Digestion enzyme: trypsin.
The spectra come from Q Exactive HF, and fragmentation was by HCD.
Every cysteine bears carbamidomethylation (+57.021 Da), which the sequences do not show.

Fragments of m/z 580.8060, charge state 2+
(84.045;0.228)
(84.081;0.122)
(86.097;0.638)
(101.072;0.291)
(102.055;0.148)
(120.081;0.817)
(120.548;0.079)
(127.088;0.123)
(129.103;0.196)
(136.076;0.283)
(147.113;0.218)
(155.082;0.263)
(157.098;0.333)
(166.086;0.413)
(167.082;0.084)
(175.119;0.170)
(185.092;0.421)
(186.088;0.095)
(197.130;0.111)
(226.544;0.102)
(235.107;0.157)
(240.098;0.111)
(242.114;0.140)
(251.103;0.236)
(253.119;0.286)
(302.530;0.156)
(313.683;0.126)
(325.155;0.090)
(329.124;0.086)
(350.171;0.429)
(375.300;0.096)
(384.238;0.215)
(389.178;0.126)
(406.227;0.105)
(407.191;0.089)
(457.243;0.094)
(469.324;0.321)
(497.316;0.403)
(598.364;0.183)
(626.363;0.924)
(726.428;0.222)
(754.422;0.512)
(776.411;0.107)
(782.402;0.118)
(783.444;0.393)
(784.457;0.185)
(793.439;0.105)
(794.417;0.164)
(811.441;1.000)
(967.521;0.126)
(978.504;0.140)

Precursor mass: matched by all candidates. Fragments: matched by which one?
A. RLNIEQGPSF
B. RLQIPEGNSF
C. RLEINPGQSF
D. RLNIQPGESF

Result: A, RLNIEQGPSF.

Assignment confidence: very strong
Assigned peaks:
84.045	immonium E-H2O
86.097	immonium L/I
101.072	immonium Q
102.055	immonium E
120.081	immonium F
127.088	internal GP-CO
155.082	internal GP
157.098	internal PS-CO
166.086	y1
167.082	internal PS-H2O
185.092	internal PS
186.088	internal QG
235.107	y2-H2O
242.114	internal GPS
253.119	y2
313.683	b5 2+
350.171	y3
384.238	b3
389.178	y4-H2O
406.227	b7 2+
407.191	y4
469.324	a4
497.316	b4
598.364	a5
626.363	b5
726.428	a6
754.422	b6
783.444	a7
793.439	b7-H2O
794.417	b7-NH3
811.441	b7
978.504	b9-NH3